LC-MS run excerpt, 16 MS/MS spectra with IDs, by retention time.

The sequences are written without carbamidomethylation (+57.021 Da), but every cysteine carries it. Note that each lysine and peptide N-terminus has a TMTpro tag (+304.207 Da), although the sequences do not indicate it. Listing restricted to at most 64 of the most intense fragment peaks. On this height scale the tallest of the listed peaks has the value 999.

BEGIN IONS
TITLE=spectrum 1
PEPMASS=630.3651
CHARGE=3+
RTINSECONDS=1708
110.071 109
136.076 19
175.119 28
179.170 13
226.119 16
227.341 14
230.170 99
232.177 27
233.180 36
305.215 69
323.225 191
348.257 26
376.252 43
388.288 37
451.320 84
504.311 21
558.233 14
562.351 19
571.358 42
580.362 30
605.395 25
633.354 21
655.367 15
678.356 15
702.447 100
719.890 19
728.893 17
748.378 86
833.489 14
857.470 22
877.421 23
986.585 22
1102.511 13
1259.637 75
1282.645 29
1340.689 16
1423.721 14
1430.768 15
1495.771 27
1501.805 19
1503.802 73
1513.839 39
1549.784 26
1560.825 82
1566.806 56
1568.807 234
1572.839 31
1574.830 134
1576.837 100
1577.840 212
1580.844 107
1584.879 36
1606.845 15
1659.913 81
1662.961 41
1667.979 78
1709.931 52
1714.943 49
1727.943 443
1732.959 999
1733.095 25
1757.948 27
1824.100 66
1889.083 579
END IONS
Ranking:
* AQEDEKEK (prob. 90%)
Chemical formula: C63[13C]21H140N14[15N]6O27 | Observed mass: 1888.073 Da
Annotation: y1 at 451.320, y2 at 580.362, y4^2+ at 571.358, y7 at 1513.839, b1 at 376.252, b2 at 504.311, b3 at 633.354, b4 at 748.378, b5 at 877.421, b6^2+ at 655.367, b7^2+ at 719.890, y2-H2O at 562.351, a1 at 348.257, prec at 1889.083, whole tag at 305.215

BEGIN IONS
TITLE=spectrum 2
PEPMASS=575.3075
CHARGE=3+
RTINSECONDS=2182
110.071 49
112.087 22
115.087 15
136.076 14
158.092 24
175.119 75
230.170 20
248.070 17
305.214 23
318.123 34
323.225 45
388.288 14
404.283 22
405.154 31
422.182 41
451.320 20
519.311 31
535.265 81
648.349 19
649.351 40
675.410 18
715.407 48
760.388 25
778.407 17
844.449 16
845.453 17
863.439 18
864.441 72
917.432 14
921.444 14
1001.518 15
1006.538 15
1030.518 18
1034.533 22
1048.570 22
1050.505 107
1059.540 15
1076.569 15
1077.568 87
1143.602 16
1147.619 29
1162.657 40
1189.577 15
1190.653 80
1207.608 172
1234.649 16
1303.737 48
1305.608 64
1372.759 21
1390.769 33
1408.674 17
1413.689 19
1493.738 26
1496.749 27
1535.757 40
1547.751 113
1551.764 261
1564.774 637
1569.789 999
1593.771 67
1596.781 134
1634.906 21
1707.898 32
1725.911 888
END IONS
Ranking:
* VDRGESQILSCR (prob. 90%)
Chemical formula: C64[13C]7H123N21[15N]2O24S | Observed mass: 1722.901 Da
Annotation: y1 at 175.119, y3 at 422.182, y4 at 535.265, y5 at 648.349, y7 at 863.439, b1 at 404.283, b2 at 519.311, b3 at 675.410, b7 at 1076.569, y1-NH3 at 158.092, y2-NH3 at 318.123, y3-NH3 at 405.154, b4-NH3 at 715.407, b5-NH3 at 844.449, b7-NH3 at 1059.540, a7 at 1048.570, R-NH3 immonium at 112.087, whole tag at 305.214, b5-NH3 isotope at 845.453

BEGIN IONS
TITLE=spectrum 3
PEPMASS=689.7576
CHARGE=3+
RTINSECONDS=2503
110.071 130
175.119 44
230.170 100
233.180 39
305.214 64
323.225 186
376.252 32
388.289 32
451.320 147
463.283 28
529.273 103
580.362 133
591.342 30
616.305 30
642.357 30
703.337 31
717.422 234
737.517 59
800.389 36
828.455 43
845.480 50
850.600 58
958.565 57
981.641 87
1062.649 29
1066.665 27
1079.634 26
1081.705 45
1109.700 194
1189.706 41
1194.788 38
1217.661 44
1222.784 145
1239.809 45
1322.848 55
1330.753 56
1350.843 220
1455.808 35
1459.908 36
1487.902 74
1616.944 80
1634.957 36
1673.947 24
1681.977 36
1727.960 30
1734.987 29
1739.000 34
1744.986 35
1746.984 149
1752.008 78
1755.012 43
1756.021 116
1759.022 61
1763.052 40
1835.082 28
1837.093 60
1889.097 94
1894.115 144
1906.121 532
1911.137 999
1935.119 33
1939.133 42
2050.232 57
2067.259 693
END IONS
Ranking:
* KLMQLQHEK (prob. 99%)
Chemical formula: C74[13C]21H162N18[15N]6O23S | Observed mass: 2066.251 Da
Annotation: y1 at 451.320, y2 at 580.362, y3 at 717.422, y4 at 845.480, y5 at 958.565, y7 at 1217.661, y8 at 1330.753, b1 at 737.517, b2 at 850.600, b3 at 981.641, b4 at 1109.700, b5 at 1222.784, b6 at 1350.843, b7 at 1487.902, b8 at 1616.944, y4-NH3 at 828.455, a4 at 1081.705, a5 at 1194.788, a6 at 1322.848, a7 at 1459.908, prec at 2067.259, H immonium at 110.071, whole tag at 305.214

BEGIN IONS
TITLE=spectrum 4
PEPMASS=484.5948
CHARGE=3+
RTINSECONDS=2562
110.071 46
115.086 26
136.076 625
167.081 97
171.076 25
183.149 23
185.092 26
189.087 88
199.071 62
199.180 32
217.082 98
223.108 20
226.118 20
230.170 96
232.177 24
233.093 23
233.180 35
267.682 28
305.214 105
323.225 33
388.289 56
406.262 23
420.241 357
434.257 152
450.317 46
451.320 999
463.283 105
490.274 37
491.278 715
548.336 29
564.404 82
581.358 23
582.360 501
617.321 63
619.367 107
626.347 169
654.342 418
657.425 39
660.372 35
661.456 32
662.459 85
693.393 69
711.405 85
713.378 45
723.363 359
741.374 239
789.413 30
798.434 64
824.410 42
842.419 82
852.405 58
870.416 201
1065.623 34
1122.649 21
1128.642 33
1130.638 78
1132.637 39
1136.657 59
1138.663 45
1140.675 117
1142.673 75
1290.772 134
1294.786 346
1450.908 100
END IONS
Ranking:
* DAYSEMK (prob. 99%)
Chemical formula: C51[13C]14H104N10[15N]4O20S | Observed mass: 1450.763 Da
Annotation: y1 at 451.320, y2 at 582.360, y3 at 711.405, y4 at 798.434, b1 at 420.241, b2 at 491.278, b3 at 654.342, b4 at 741.374, b5 at 870.416, y3-H2O at 693.393, b4-H2O at 723.363, b5-H2O at 852.405, a2 at 463.283, a3 at 626.347, a4 at 713.378, a5 at 842.419, int. SE-CO at 189.087, int. SE-H2O at 199.071, int. SE at 217.082, Y immonium at 136.076, whole tag at 305.214

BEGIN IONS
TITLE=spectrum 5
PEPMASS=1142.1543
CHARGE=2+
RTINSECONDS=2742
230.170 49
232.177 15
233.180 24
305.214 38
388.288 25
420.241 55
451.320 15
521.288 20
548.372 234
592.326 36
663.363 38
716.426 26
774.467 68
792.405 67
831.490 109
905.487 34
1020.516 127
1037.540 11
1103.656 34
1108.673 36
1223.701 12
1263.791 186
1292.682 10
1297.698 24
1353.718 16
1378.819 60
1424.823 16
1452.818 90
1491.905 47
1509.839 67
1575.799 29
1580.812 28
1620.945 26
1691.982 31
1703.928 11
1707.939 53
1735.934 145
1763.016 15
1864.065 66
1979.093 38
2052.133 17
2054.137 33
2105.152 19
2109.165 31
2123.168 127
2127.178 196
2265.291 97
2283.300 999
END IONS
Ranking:
* DTAAELDKGPEPK (prob. 99%)
Chemical formula: C82[13C]21H170N18[15N]6O32 | Observed mass: 2282.294 Da
Annotation: y1 at 451.320, y2 at 548.372, y4 at 774.467, y5 at 831.490, y6 at 1263.791, y7 at 1378.819, y8 at 1491.905, y9 at 1620.945, y10 at 1691.982, y11 at 1763.016, y12 at 1864.065, b1 at 420.241, b2 at 521.288, b3 at 592.326, b4 at 663.363, b5 at 792.405, b6 at 905.487, b7 at 1020.516, b8 at 1452.818, b9 at 1509.839, b11 at 1735.934, a8 at 1424.823, a11 at 1707.939, prec at 2283.300, int. KGPE at 716.426, whole tag at 305.214

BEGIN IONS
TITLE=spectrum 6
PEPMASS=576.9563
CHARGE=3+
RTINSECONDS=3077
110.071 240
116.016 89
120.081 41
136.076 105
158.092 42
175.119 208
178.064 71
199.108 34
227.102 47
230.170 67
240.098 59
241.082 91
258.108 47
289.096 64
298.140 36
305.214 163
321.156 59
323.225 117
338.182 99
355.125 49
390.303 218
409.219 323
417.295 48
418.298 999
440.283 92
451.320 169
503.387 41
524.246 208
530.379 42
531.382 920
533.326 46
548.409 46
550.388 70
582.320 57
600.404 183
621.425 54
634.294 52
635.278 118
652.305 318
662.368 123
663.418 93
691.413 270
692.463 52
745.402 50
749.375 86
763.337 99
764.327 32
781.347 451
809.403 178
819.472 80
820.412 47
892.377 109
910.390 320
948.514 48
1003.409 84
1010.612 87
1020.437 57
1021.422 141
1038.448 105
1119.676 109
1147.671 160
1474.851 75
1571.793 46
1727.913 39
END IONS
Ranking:
* ILCQEEQDAYR (prob. 99%)
Chemical formula: C67[13C]7H118N18[15N]2O25S | Observed mass: 1727.847 Da
Annotation: y1 at 175.119, y2 at 338.182, y3 at 409.219, y4 at 524.246, y5 at 652.305, y6 at 781.347, y7 at 910.390, y8 at 1038.448, b1 at 418.298, b2 at 531.382, b3 at 691.413, b4 at 819.472, b5 at 948.514, y1-NH3 at 158.092, y2-NH3 at 321.156, y5-H2O at 634.294, y5-NH3 at 635.278, y6-H2O at 763.337, y6-NH3 at 764.327, y7-H2O at 892.377, y8-H2O at 1020.437, y8-NH3 at 1021.422, a1 at 390.303, a2 at 503.387, a3 at 663.418, int. QE-H2O at 240.098, int. QE at 258.108, int. CQ at 289.096, Y immonium at 136.076, whole tag at 305.214

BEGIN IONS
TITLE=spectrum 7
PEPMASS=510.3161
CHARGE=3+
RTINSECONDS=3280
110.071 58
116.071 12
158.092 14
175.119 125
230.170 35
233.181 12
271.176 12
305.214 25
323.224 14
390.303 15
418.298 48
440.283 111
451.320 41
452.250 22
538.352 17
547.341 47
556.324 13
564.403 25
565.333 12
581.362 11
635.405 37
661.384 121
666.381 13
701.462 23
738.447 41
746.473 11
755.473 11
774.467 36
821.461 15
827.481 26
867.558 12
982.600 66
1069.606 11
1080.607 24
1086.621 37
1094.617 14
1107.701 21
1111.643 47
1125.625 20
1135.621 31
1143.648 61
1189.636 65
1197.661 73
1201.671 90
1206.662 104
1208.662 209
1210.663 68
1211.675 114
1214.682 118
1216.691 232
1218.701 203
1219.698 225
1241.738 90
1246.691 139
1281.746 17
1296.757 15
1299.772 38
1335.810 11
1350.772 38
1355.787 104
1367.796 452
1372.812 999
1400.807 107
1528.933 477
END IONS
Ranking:
* LEDKFLR (prob. 90%)
Chemical formula: C58[13C]14H119N13[15N]4O18 | Observed mass: 1527.926 Da
Annotation: y1 at 175.119, y5 at 982.600, y6 at 1111.643, y6^2+ at 556.324, b1 at 418.298, b2 at 547.341, b5 at 1241.738, y1-NH3 at 158.092, y2-NH3 at 271.176, y6-NH3 at 1094.617, a1 at 390.303, prec at 1528.933, whole tag at 305.214

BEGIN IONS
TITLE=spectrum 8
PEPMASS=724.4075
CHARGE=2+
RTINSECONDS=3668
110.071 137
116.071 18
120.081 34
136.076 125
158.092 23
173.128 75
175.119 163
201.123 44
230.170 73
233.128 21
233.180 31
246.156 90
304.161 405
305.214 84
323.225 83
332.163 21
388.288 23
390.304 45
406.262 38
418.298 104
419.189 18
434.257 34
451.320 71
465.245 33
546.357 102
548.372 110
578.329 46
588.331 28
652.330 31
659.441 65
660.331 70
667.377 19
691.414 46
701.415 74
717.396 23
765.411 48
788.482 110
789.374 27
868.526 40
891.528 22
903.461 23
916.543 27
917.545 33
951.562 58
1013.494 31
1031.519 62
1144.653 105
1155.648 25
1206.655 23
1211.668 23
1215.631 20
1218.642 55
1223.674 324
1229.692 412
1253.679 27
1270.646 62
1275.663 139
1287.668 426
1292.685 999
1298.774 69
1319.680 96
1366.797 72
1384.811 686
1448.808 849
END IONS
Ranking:
* LQLEQLDER (prob. 99%)
Chemical formula: C56[13C]7H107N15[15N]2O21 | Observed mass: 1446.800 Da
Annotation: y1 at 175.119, y2 at 304.161, y3 at 419.189, y5 at 660.331, y6 at 789.374, b1 at 418.298, b2 at 546.357, b3 at 659.441, b4 at 788.482, b5 at 916.543, b7 at 1144.653, y1-NH3 at 158.092, y8-NH3 at 1013.494, a1 at 390.304, whole tag at 305.214

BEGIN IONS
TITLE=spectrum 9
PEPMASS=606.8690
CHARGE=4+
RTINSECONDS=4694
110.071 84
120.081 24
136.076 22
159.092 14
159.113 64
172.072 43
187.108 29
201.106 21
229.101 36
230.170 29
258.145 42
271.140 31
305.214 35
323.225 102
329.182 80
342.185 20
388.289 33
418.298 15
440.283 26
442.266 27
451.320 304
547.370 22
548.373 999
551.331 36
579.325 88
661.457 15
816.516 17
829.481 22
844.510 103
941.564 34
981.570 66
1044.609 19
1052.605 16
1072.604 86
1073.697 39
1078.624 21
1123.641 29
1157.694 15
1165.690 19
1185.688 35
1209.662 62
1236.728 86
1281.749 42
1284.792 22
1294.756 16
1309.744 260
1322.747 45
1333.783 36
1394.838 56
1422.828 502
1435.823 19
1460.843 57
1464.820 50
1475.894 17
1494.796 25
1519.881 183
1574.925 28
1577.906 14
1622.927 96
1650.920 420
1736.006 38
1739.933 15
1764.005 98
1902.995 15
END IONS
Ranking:
* SVAAIHPSLEIPMLIPK (prob. 99%)
Chemical formula: C100[13C]14H192N22[15N]4O28S | Observed mass: 2423.447 Da
Annotation: y1 at 451.320, y2 at 548.373, y3 at 661.457, b6^2+ at 442.266, b10 at 1309.744, b11 at 1422.828, b12 at 1519.881, b13 at 1650.920, b14 at 1764.005, a10 at 1281.749, a11 at 1394.838, a13 at 1622.927, a14 at 1736.006, int. PM-CO at 201.106, int. PM at 229.101, int. IPM at 342.185, H immonium at 110.071, whole tag at 305.214

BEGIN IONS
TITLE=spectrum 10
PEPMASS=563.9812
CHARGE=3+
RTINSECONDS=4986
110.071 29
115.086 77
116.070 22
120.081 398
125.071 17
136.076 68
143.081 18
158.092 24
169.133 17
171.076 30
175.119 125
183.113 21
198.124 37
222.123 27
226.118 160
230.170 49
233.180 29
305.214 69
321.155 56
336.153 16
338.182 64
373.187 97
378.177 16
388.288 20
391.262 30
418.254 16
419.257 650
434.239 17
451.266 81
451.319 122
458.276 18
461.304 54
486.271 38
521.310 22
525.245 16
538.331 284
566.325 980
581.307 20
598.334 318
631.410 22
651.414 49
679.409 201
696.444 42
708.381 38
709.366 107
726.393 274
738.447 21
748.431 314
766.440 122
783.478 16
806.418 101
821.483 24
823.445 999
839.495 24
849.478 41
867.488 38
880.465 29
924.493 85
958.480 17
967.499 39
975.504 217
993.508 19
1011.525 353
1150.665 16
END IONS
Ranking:
* NFLSTPQFLYR (prob. 99%)
Chemical formula: C74[13C]7H121N17[15N]2O20 | Observed mass: 1688.922 Da
Annotation: y1 at 175.119, y2 at 338.182, y3 at 451.266, y4 at 598.334, y5 at 726.393, y6 at 823.445, y7 at 924.493, y8 at 1011.525, b1 at 419.257, b2 at 566.325, b3 at 679.409, b4 at 766.440, b5 at 867.488, y1-NH3 at 158.092, y2-NH3 at 321.155, y3-NH3 at 434.239, y4-NH3 at 581.307, y5-NH3 at 709.366, y6-NH3 at 806.418, y8-H2O at 993.508, b4-H2O at 748.431, b5-H2O at 849.478, a1 at 391.262, a2 at 538.331, a3 at 651.414, a4 at 738.447, a5 at 839.495, int. PQ-CO at 198.124, int. PQ at 226.118, int. PQF at 373.187, int. PQFL at 486.271, F immonium at 120.081, Y immonium at 136.076, whole tag at 305.214

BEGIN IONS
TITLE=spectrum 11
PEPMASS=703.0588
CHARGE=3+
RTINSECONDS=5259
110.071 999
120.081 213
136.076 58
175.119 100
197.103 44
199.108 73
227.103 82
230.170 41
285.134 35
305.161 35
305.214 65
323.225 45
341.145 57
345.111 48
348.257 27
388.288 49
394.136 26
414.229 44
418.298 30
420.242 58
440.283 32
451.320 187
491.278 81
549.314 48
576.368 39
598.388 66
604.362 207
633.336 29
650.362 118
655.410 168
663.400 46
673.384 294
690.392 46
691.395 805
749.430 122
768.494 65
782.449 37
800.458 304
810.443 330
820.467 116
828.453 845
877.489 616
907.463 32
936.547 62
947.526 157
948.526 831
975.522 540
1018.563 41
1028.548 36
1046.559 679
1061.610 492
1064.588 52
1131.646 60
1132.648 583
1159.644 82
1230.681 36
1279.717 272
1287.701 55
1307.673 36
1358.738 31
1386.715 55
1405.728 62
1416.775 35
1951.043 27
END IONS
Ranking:
* DALSHFAIAGAVTGGLFR (prob. 99%)
Chemical formula: C90[13C]7H152N24[15N]2O26 | Observed mass: 2106.155 Da
Annotation: y1 at 175.119, y5 at 549.314, y6 at 650.362, y7 at 749.430, y8 at 820.467, y9 at 877.489, y10 at 948.526, y11 at 1061.610, y12 at 1132.648, y13 at 1279.717, y14 at 1416.775, b1 at 420.242, b2 at 491.278, b3 at 604.362, b4 at 691.395, b5 at 828.453, b6 at 975.522, b7 at 1046.559, b8 at 1159.644, b9 at 1230.681, b10 at 1287.701, b11 at 1358.738, y2-NH3 at 305.161, y6-NH3 at 633.336, b4-H2O at 673.384, b5-H2O at 810.443, b7-H2O at 1028.548, a3 at 576.368, a4 at 663.400, a5 at 800.458, a6 at 947.526, a7 at 1018.563, a8 at 1131.646, int. HF at 285.134, H immonium at 110.071, F immonium at 120.081, whole tag at 305.214

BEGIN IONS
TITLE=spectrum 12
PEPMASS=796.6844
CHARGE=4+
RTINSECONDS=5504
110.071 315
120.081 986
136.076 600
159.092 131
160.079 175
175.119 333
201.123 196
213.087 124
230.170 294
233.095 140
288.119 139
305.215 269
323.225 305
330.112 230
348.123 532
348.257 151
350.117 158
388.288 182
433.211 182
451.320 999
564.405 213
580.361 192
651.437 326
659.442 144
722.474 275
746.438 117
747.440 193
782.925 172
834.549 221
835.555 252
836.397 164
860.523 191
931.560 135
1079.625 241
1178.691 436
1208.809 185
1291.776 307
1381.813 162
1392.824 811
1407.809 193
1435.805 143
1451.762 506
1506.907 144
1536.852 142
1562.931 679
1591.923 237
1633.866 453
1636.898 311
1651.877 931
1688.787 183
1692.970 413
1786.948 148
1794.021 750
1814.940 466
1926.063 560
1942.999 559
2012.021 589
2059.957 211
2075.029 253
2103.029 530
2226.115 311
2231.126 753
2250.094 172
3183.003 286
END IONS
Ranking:
* GFYNRPLSPDLSYQCFVLASLK (prob. 99%)
Chemical formula: C135[13C]14H229N31[15N]4O39S | Observed mass: 3182.708 Da
Annotation: y1 at 451.320, y2 at 564.405, y3 at 651.437, y4 at 722.474, y5 at 835.555, b10 at 1451.762, b11^2+ at 782.925, b12 at 1651.877, b13 at 1814.940, b14 at 1942.999, b15 at 2103.029, b16 at 2250.094, b12-H2O at 1633.866, a13 at 1786.948, a15 at 2075.029, F immonium at 120.081, Y immonium at 136.076, whole tag at 305.215

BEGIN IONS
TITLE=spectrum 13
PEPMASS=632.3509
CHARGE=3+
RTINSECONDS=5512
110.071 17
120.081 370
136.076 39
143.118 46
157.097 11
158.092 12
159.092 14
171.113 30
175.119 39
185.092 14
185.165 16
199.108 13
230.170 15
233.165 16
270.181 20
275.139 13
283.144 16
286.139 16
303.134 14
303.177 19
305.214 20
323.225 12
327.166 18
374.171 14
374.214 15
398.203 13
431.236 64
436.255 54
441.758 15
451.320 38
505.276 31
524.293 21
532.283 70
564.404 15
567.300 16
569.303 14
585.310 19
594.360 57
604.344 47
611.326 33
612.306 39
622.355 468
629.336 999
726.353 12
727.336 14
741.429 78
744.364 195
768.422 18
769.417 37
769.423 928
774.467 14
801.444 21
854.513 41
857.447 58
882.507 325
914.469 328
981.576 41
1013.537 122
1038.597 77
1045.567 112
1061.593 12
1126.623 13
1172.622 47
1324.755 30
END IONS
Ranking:
* MSVFIVGIDPTGAAGR (prob. 99%)
Chemical formula: C78[13C]7H140N20[15N]2O24S | Observed mass: 1894.031 Da
Annotation: y1 at 175.119, y3 at 303.177, y4 at 374.214, y5 at 431.236, y6 at 532.283, y7 at 629.336, y8 at 744.364, y9 at 857.447, y10 at 914.469, y11 at 1013.537, y12 at 1126.623, b1 at 436.255, b3 at 622.355, b4 at 769.423, b5 at 882.507, b6 at 981.576, b7 at 1038.597, y1-NH3 at 158.092, y7-H2O at 611.326, y7-NH3 at 612.306, y8-H2O at 726.353, y8-NH3 at 727.336, b2-H2O at 505.276, b3-H2O at 604.344, a3 at 594.360, a4 at 741.429, a5 at 854.513, int. GI-CO at 143.118, int. VG at 157.097, int. GI at 171.113, int. PT at 199.108, int. IVG at 270.181, int. GID at 286.139, int. PTGA at 327.166, int. PTGAA at 398.203, F immonium at 120.081, whole tag at 305.214

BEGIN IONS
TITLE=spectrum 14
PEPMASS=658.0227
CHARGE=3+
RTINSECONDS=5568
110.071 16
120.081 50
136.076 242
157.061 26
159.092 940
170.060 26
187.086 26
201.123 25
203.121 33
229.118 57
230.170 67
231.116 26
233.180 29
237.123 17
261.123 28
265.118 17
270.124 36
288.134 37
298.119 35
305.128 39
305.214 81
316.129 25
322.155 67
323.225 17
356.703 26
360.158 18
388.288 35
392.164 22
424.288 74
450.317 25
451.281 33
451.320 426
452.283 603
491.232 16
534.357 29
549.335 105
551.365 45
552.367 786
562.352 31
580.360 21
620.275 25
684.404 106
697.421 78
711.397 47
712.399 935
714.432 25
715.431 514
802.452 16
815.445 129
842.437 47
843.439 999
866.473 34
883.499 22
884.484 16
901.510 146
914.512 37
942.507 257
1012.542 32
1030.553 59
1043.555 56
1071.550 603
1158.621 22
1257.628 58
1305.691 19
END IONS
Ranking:
* FPYMVEWYTK (prob. 99%)
Chemical formula: C84[13C]14H140N14[15N]4O22S | Observed mass: 1971.046 Da
Annotation: y1 at 451.320, y2 at 552.367, y3 at 715.431, y4 at 901.510, y5 at 1030.553, b1 at 452.283, b2 at 549.335, b3 at 712.399, b4 at 843.439, b5 at 942.507, b6 at 1071.550, b7 at 1257.628, y2-H2O at 534.357, y3-H2O at 697.421, y4-H2O at 883.499, y4-NH3 at 884.484, y5-H2O at 1012.542, a1 at 424.288, a3 at 684.404, a4 at 815.445, a5 at 914.512, a6 at 1043.555, int. VE-CO at 201.123, int. MV-CO at 203.121, int. VE at 229.118, int. MV at 231.116, int. YT-CO at 237.123, int. PY at 261.123, int. YT at 265.118, int. EW-CO at 288.134, int. EW-H2O at 298.119, int. EW at 316.129, int. MVE at 360.158, int. PYM at 392.164, int. PYMV at 491.232, int. PYMVE at 620.275, F immonium at 120.081, Y immonium at 136.076, W immonium at 159.092, whole tag at 305.214

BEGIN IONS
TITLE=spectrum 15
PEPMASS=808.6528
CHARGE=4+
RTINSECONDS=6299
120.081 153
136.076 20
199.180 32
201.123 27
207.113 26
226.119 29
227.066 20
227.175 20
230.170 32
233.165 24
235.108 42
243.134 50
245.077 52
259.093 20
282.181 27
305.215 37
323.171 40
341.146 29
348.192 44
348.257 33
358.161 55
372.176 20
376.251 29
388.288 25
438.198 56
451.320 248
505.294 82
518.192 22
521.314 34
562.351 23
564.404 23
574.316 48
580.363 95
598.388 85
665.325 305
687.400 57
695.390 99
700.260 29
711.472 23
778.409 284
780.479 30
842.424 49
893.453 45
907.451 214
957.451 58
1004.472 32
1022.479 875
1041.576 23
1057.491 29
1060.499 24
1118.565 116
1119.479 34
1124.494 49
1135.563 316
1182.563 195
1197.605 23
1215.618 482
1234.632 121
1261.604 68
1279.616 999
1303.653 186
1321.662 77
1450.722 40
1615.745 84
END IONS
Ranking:
* AECLEDLVSFIIEEPPQDM(ox)DEK (prob. 99%)
Chemical formula: C128[13C]14H225N27[15N]4O49S2 | Observed mass: 3230.582 Da
Annotation: y1 at 451.320, y2 at 580.363, y3 at 695.390, y4 at 842.424, y5 at 957.451, y7 at 1182.563, y8 at 1279.616, b1 at 376.251, b2 at 505.294, b3 at 665.325, b4 at 778.409, b5 at 907.451, b6 at 1022.479, b7 at 1135.563, b8 at 1234.632, b9 at 1321.662, y2-H2O at 562.351, y5-CH4SO at 893.453, y7-CH4SO at 1118.565, y8-CH4SO at 1215.618, y8-H2O at 1261.604, b6-H2O at 1004.472, b9-H2O at 1303.653, b10-H2O at 1450.722, a1 at 348.257, int. II-CO at 199.180, int. SF-CO at 207.113, int. PQ at 226.119, int. ED-H2O at 227.066, int. II at 227.175, int. SF at 235.108, int. LE at 243.134, int. ED at 245.077, int. EE at 259.093, int. PPQ at 323.171, int. PQD at 341.146, int. SFI at 348.192, int. LED at 358.161, int. IEE at 372.176, int. PPQD at 438.198, int. CLED at 518.192, int. PPQDM(ox)D at 700.260, F immonium at 120.081, whole tag at 305.215

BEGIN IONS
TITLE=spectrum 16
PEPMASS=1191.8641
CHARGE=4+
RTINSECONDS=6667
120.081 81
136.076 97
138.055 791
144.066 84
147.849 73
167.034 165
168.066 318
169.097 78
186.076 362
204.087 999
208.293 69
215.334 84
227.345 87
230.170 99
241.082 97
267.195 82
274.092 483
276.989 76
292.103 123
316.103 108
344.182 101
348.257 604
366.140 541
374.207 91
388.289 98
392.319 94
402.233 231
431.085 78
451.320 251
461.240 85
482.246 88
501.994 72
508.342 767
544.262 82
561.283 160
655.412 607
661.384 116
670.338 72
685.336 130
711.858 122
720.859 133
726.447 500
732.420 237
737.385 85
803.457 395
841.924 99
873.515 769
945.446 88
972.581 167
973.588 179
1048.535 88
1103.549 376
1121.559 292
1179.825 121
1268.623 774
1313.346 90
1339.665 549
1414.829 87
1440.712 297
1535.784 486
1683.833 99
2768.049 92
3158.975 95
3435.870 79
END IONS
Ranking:
* VQEAACSAFATLEEEACTELVPYLSYILDTLVFAFGK (prob. 90%)
Chemical formula: C205[13C]14H337N43[15N]4O66S2 | Observed mass: 4763.427 Da
Annotation: y1 at 451.320, y2 at 508.342, y3 at 655.412, y4 at 726.447, y5 at 873.515, y6 at 972.581, y10 at 1414.829, b3 at 661.384, b4 at 732.420, b5 at 803.457, b8 at 1121.559, b9 at 1268.623, b10 at 1339.665, b11 at 1440.712, b8-H2O at 1103.549, b12-H2O at 1535.784, int. TLE at 344.182, int. PYL at 374.207, int. PYLS at 461.240, int. PYLSYI at 737.385, F immonium at 120.081, Y immonium at 136.076, y6 isotope at 973.588

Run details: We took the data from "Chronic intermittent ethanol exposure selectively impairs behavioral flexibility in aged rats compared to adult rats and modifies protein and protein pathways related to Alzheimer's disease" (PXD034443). The biological source of the sample is Rattus norvegicus. Experimental condition: material: hippocampus; time: young adult (8 weeks old at start); tmt mix: ethanol gavage and water gavage rats; fraction: 19. Digestion protease: trypsin. These spectra were measured on Q Exactive HF.